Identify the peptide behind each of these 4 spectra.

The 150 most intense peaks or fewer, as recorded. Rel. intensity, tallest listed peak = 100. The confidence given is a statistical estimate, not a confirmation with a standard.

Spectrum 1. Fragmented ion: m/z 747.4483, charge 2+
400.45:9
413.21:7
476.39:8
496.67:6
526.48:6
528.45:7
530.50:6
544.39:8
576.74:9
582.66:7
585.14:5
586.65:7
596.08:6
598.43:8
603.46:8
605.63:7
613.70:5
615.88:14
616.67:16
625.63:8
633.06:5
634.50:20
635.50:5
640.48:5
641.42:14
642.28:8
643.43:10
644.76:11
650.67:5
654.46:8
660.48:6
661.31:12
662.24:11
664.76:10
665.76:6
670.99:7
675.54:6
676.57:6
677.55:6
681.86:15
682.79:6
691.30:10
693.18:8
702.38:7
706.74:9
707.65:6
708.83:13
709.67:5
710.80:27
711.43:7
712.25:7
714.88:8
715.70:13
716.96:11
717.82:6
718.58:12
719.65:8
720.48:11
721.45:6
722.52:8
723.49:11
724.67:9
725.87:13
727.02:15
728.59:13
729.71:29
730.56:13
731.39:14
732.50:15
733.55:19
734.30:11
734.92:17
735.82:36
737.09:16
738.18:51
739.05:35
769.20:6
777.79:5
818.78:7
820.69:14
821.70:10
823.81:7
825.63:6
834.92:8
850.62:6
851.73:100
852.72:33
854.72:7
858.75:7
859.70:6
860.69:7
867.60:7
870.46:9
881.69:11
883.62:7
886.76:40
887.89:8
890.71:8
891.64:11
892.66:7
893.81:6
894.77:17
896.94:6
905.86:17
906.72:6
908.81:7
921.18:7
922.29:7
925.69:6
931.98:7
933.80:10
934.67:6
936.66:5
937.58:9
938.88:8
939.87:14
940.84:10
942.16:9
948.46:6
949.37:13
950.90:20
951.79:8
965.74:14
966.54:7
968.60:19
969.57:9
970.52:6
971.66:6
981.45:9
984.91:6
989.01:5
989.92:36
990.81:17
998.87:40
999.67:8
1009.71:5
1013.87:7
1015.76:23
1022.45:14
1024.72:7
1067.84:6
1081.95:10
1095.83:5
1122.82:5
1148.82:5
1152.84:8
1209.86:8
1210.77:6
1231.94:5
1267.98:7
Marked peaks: b_4 at 413.21, y_5 at 528.45, b_5 at 544.39, y_6 at 641.42, y_6 iso1 at 642.28, b_6 at 643.43, prec-H2O^2 at 738.18, y_8 at 851.73, y_8 iso1 at 852.72, b_9-H2O at 948.46, y_11 at 1152.84
Peptide call: VIEAMVPLLKPGAR
Estimated confidence: firm
Calculated monoisotopic mass: 1492.8800 Da | Error: +1.4 ppm | Bond coverage: 6 of 13 | Measured neutral mass: 1492.882 Da

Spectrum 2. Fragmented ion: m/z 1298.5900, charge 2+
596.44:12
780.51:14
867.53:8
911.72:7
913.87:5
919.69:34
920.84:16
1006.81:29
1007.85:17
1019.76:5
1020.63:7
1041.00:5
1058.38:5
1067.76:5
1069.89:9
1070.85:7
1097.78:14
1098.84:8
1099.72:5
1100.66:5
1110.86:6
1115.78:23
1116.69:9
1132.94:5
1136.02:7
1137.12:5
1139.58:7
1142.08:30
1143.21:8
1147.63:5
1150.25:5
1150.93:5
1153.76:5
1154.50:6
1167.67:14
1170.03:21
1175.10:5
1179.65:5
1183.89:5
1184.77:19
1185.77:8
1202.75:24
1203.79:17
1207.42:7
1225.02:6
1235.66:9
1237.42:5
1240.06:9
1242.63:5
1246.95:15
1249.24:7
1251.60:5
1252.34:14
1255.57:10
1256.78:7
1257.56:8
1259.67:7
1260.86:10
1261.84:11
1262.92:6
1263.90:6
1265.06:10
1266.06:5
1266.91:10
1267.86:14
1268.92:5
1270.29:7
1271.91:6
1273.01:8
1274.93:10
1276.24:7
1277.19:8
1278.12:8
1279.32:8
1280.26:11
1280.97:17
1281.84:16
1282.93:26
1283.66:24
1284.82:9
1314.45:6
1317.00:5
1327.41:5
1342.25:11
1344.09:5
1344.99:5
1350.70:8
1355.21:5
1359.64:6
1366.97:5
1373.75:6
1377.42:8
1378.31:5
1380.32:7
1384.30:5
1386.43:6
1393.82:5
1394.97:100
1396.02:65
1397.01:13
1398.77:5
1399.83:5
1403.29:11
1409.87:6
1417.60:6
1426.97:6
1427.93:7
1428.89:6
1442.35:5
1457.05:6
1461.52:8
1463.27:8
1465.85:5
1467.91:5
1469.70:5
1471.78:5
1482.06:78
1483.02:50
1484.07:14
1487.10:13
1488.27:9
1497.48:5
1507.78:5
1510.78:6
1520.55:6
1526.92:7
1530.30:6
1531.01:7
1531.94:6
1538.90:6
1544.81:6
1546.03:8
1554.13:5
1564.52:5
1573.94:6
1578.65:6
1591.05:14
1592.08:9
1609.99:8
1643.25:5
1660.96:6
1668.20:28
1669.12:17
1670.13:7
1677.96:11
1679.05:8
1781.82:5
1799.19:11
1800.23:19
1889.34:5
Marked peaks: y_4 at 596.44, b_7-H2O at 911.72, y_7 at 919.69, y_7 iso1 at 920.84, y_8 at 1006.81, y_8 iso1 at 1007.85, b_8-H2O at 1097.78, b_8-H2O iso1 at 1098.84, b_8 at 1115.78, b_8 iso1 at 1116.69, y_9 at 1170.03, b_9-H2O at 1184.77, b_9 at 1202.75, b_9 iso1 at 1203.79, y_11 at 1394.97, y_11 iso1 at 1396.02, b_11-H2O at 1409.87, b_11 at 1427.93, b_11 iso1 at 1428.89, y_12 at 1482.06, y_12 iso1 at 1483.02, b_12-NH3 at 1573.94, b_12 at 1591.05, b_12 iso1 at 1592.08, b_13-NH3 at 1660.96, y_13 at 1668.20, y_13 iso1 at 1669.12, b_13 at 1677.96, b_13 iso1 at 1679.05, y_14 at 1799.19
Peptide call: EYVDQYMWSPQYSPLIYEER
Estimated confidence: good
Calculated monoisotopic mass: 2595.1628 Da | Error: +1.0 ppm | Bond coverage: 8 of 19 | Measured neutral mass: 2595.165 Da

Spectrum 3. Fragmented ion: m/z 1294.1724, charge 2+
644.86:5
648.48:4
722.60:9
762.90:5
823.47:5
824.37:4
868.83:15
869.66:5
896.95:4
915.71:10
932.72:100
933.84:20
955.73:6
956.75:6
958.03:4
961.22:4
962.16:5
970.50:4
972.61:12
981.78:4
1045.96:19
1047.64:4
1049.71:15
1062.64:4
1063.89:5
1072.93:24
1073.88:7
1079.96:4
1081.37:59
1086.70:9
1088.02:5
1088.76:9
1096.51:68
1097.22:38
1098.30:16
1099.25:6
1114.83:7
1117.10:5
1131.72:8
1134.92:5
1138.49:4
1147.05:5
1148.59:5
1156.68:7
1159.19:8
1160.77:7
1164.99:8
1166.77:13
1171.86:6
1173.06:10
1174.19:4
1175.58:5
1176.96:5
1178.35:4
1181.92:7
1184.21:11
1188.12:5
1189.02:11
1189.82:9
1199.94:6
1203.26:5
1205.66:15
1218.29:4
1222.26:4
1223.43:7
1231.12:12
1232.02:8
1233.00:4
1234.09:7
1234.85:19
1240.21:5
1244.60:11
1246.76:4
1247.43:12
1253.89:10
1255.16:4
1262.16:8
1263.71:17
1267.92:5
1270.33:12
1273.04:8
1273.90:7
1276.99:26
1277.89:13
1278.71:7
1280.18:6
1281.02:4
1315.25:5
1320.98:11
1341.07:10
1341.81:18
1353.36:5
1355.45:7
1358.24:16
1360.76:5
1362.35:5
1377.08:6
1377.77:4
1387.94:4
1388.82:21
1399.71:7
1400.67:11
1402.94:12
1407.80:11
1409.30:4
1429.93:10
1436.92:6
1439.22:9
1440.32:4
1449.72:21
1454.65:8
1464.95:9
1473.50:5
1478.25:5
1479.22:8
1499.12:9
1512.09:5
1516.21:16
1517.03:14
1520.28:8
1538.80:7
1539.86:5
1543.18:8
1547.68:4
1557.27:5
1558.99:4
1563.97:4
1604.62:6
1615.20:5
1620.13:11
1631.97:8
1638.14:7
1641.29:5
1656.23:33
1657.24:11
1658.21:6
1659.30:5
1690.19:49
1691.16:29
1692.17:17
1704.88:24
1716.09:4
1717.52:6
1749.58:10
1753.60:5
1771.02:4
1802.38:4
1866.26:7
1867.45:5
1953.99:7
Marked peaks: y_6 at 722.60, y_8-NH3 at 915.71, y_8 at 932.72, y_8 iso1 at 933.84, b_9-H2O at 955.73, y_9 at 1045.96, b_10 at 1072.93, b_10 iso1 at 1073.88, y_19^2 at 1081.37, y_12 at 1402.94, b_13 at 1429.93, y_13-NH3 at 1499.12, y_13 at 1516.21, y_13 iso1 at 1517.03, b_14 at 1543.18, y_14 at 1615.20, b_15-H2O at 1638.14, b_15 at 1656.23, b_15 iso1 at 1657.24, b_17 at 1866.26, b_17 iso1 at 1867.45
Peptide call: VVDIPNSM(ox)TVLDELLPLSIEM(ox)AR
Estimated confidence: good
Calculated monoisotopic mass: 2586.3285 Da | Error: +0.7 ppm | Bond coverage: 8 of 22 | Measured neutral mass: 2586.330 Da

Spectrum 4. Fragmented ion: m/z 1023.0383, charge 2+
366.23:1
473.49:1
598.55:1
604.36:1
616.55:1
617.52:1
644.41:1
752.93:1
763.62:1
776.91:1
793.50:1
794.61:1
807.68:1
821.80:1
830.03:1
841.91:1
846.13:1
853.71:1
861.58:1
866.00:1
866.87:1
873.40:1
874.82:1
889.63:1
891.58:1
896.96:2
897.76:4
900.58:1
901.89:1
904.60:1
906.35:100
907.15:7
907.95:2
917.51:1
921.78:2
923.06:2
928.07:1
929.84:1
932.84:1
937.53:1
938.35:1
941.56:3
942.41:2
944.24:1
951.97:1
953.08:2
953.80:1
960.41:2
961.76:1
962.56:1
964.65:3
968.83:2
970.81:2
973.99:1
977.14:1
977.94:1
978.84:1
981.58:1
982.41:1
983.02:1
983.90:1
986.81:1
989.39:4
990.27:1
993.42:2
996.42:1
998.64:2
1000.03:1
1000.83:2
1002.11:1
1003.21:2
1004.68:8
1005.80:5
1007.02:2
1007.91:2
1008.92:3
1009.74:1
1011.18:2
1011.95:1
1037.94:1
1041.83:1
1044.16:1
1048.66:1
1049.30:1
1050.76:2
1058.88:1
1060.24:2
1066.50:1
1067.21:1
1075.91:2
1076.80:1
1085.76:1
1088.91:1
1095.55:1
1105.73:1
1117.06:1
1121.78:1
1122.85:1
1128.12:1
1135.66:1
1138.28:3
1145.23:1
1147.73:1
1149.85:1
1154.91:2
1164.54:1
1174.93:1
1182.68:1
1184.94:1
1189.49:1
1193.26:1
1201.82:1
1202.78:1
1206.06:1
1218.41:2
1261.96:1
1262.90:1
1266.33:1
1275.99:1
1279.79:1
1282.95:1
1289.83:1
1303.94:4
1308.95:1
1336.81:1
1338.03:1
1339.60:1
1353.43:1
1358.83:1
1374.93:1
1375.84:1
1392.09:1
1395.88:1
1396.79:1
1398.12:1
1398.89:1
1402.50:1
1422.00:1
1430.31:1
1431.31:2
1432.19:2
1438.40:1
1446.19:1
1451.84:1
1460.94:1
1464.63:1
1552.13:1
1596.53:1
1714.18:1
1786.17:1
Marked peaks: y_17^2 at 906.35, y_18^2 at 941.56, y_8 at 1004.68, y_8 iso1 at 1005.80, y_11 at 1303.94
Peptide call: YAPGPNAAEVALQFLQDLK
Estimated confidence: good
Calculated monoisotopic mass: 2044.0629 Da | Error: -0.4 ppm | Bond coverage: 4 of 18 | Measured neutral mass: 2044.062 Da

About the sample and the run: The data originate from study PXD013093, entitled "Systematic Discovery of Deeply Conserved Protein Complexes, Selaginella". The sample derives from Selaginella moellendorffii. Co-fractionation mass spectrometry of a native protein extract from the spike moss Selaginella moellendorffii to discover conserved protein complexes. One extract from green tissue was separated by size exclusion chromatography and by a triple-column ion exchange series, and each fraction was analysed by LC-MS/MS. The digestion used trypsin. Instrument of acquisition: Orbitrap Fusion Lumos. Low-resolution MS/MS; allow 0.5 m/z on fragment masses.